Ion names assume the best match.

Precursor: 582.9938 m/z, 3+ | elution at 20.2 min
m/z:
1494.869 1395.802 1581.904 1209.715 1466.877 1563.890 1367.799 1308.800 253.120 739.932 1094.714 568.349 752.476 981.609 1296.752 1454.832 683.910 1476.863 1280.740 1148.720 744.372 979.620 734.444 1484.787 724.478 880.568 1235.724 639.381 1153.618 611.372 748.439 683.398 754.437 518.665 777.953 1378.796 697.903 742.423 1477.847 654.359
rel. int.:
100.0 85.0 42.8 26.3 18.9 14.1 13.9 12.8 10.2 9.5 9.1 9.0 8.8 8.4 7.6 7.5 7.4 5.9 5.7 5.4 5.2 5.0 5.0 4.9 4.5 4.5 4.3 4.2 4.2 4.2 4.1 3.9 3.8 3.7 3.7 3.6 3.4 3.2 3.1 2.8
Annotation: b(13) 1494.869, b(12) 1395.802, b(14) 1581.904, b(11) 1209.715, a(13) 1466.877, b(14)-H2O 1563.890, a(12) 1367.799, y(2) 253.120, b(10) 1094.714, b(5) 568.349, b(7) 752.476, b(9) 981.609, b(13)-H2O 1476.863, b(7)-H2O 734.444, a(7) 724.478, b(8) 880.568, b(6) 639.381, b(12)-NH3 1378.796, b(13)-NH3 1477.847
Possible peptides:
1) (ac)-AGRKLALKTIDWVSF | near certain, 99%
Modified residues: acetylation on the N-terminus
Calculated monoisotopic mass: 1745.9828 Da
Precursor mass error: -13.3 ppm
Bond coverage: 10 of 14
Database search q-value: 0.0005
Stretches of unproven order: A1-L5

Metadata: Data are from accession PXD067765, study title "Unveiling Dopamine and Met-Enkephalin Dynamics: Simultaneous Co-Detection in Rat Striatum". Taxonomy: Rattus norvegicus. Sample details: material: striatal slice releasate; extract: C18 microbead capture. The spectra come from peptides that were not subjected to protease digestion. Measured on timsTOF Pro 2.